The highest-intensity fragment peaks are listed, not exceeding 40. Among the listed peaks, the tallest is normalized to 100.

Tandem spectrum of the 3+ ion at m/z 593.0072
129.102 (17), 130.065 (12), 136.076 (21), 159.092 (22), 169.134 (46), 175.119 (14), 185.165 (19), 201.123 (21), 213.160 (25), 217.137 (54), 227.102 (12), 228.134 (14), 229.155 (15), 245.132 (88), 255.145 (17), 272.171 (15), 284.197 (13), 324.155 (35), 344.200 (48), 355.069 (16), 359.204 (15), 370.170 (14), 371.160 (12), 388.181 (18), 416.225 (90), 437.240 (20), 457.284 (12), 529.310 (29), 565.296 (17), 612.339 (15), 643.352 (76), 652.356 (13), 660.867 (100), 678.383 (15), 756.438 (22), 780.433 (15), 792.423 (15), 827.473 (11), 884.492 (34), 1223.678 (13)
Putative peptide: LMVLPPELGALNLGSPR
Chance of being right: 99%
Next best: none
Formula: C80H137N21O22S; Precursor mass error: +1.7 ppm; Share of listed intensity explained: 76%; Bond coverage: 14 of 16; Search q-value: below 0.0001; Protein: Disease resistance R13L4/SHOC-2-like LRR domain-containing protein (NEMVEDRAFT_v1g173264, A7SQP8); Residues: 192-208; Organism: Nematostella vectensis
Annotation: y1 = 175.119, y2 = 272.171, y3 = 359.204, y4 = 416.225, y5 = 529.310, y6 = 643.352, y7 = 756.438, y8 = 827.473, y9 = 884.492, y12 = 1223.678, y12^2 = 612.339, y13^2 = 660.867, b2 = 245.132, b3 = 344.200, b4 = 457.284, b7 = 780.433, y2-NH3 = 255.145, y13-NH3^2 = 652.356, a2 = 217.137, int(VL-CO) = 185.165, int(VL) = 213.160, int(PE) = 227.102, int(LN) = 228.134, int(PPE) = 324.155, int(LPPE) = 437.240, int(PPELGA) = 565.296

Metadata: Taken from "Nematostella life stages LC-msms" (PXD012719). Taxonomy: Nematostella vectensis. Enzyme: trypsin. The spectra come from Q Exactive, and fragmentation was by HCD.